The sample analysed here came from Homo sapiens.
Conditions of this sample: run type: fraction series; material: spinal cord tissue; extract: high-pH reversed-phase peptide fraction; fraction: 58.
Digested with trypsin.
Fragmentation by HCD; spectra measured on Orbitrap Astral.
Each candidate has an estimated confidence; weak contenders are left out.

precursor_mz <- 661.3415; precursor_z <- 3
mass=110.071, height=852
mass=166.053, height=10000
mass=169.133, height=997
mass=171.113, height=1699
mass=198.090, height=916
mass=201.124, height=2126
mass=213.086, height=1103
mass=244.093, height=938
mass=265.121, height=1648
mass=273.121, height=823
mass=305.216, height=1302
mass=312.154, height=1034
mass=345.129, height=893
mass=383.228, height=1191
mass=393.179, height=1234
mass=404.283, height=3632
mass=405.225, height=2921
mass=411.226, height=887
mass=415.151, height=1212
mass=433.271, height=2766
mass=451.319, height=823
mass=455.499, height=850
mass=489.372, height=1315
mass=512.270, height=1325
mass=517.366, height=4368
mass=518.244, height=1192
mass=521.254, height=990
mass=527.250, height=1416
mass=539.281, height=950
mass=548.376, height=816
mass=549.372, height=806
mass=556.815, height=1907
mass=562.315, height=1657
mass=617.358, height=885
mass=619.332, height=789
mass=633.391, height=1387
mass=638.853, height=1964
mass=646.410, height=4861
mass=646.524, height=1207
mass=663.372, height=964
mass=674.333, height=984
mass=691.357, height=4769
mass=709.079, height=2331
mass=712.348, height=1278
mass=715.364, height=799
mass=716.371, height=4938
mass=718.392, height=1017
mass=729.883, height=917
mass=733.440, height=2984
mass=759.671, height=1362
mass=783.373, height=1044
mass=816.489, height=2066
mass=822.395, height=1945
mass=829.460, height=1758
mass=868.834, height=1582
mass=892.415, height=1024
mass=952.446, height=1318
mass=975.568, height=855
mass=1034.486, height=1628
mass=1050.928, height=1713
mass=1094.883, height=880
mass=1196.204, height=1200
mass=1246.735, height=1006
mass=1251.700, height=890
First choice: (tmtpro)-VIESTQDLGNDLAGVM(ox) (moderate, 80%); anything else (very low, 20%)
Precursor neutral mass: 1981.003 Da
Assignments: 166.053 y1, 265.121 y2, 393.179 y4, 404.283 b1, 517.366 b2, 646.410 b3, 733.440 b4, 201.124 y2-CH4SO, 489.372 a2, 305.216 cleaved tag